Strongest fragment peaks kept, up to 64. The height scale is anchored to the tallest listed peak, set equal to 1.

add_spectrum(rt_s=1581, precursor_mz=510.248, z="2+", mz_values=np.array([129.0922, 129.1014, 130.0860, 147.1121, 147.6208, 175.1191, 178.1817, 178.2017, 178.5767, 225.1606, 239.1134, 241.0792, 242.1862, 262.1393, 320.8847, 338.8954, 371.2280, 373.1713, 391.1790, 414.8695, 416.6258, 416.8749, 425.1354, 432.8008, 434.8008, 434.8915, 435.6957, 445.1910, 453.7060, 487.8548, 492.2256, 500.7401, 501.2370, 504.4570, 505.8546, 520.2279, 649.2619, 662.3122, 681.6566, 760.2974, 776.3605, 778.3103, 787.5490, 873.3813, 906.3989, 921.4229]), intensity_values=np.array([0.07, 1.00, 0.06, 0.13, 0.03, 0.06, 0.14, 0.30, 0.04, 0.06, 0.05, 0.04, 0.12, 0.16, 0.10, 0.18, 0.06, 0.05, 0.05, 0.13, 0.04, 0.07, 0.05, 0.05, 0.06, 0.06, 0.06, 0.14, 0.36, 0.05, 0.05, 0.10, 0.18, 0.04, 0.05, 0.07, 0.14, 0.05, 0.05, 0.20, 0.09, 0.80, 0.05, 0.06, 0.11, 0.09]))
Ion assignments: 129.1014 is y1-H2O; 130.0860 is y1-NH3; 147.1121 is y1; 225.1606 is b2-NH3; 242.1862 is b2; 262.1393 is y2; 371.2280 is b3; 373.1713 is y3-H2O; 391.1790 is y3; 445.1910 is y7-NH3^2; 453.7060 is y7^2; 501.2370 is prec-H2O^2; 520.2279 is y4; 649.2619 is y5; 760.2974 is y6-H2O; 778.3103 is y6; 873.3813 is b7; 906.3989 is y7
Rank 1: LKEEEEDK (firm, 99%)
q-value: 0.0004
Protein: Calreticulin (CALR, P27797)
Protein positions: 367-374

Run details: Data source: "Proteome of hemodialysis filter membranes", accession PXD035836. The sample originates from Homo sapiens. Conditions of this sample: material: hemodialysis membrane eluate; clinical group: end stage renal disease; treatment: hemodialysis; extract: chaotropic buffer elution; method: Orbitrap Fusion Lumos. Digested with trypsin. Peptide fragmentation: HCD.